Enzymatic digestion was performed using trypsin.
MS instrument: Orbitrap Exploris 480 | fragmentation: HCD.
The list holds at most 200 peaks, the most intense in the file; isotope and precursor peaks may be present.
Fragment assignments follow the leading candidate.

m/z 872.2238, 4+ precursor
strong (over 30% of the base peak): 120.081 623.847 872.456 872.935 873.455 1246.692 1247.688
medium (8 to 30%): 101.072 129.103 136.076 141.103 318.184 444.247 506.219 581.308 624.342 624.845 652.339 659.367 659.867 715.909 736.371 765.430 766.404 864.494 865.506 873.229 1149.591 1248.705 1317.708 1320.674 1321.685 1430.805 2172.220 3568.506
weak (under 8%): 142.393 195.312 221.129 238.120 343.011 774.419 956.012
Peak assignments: 444.247 [y4], 581.308 [y5], 652.339 [y6], 765.430 [y7], 864.494 [y8], 1246.692 [y12], 623.847 [y12^2], 1317.708 [y13], 659.367 [y13^2], 1430.805 [y14], 715.909 [y14^2], 956.012 [y18^2], 506.219 [b4], 1320.674 [b11], 129.103 [y1-H2O], 736.371 [b13-NH3^2], 221.129 [a2], 318.184 [internal GFI], 101.072 [imm Q], 120.081 [imm F], 136.076 [imm Y], 659.867 [y13^2 13C], 1247.688 [y12 13C], 1321.685 [b11 13C]
Proposed sequence: FTEQFLKPLDTPASYGFILAPDGLVLAHPEAK
ID confidence: probable, 90%
Formula: C165H249N37O46; Share of listed intensity explained: 57%; Backbone bonds with an ion: 11 of 31; Observed mass: 3484.866 Da